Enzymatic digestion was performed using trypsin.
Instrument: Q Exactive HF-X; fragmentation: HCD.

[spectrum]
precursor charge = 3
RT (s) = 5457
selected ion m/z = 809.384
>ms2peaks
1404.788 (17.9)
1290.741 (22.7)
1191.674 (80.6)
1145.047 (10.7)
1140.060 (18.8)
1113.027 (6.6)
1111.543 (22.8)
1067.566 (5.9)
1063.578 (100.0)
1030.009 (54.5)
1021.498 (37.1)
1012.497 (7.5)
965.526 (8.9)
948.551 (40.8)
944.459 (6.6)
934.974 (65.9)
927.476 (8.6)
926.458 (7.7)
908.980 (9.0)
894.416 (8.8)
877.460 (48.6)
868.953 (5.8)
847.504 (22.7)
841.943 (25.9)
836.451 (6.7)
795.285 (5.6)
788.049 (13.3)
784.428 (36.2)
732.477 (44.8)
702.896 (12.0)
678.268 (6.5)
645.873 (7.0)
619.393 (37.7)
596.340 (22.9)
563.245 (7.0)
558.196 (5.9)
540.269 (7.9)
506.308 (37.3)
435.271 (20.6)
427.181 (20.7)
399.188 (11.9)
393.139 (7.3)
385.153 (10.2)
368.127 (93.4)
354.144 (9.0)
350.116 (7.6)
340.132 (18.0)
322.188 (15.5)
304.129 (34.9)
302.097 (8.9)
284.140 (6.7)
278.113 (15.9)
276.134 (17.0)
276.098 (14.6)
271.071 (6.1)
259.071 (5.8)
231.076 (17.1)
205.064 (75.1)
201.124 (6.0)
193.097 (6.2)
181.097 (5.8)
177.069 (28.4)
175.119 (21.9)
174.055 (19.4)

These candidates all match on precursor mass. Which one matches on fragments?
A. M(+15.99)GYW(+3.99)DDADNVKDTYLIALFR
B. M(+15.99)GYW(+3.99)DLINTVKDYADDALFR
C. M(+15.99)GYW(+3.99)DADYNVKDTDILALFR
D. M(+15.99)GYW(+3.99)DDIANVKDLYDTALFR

C: M(+15.99)GYW(+3.99)DADYNVKDTDILALFR. For the b and y ions, the match counts are 15 for A, 12 for B, 25 for C and 12 for D.

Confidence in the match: 0.90
Fragment ions: y1 175.119 | a2 177.069 | b2 205.064 | internal YN 278.113 | internal DAD 302.097 | b3-CH4SO 304.129 | y2 322.188 | a3 340.132 | b3-H2O 350.116 | internal YW(+3.99) 354.144 | b3 368.127 | internal DYN 393.139 | y3 435.271 | y4 506.308 | b4 558.196 | y10^2+ 596.340 | y5 619.393 | y11^2+ 645.873 | y12^2+ 702.896 | y6 732.477 | y13^2+ 784.428 | precursor-CH4SO^3+ 788.049 | y14^2+ 841.943 | y7 847.504 | y15-NH3^2+ 868.953 | y15^2+ 877.460 | y16-NH3^2+ 926.458 | y16^2+ 934.974 | y8 948.551 | y17-NH3^2+ 1021.498 | y17^2+ 1030.009 | y9 1063.578 | y18^2+ 1111.543 | y19^2+ 1140.060 | y10 1191.674 | y11 1290.741 | y12 1404.788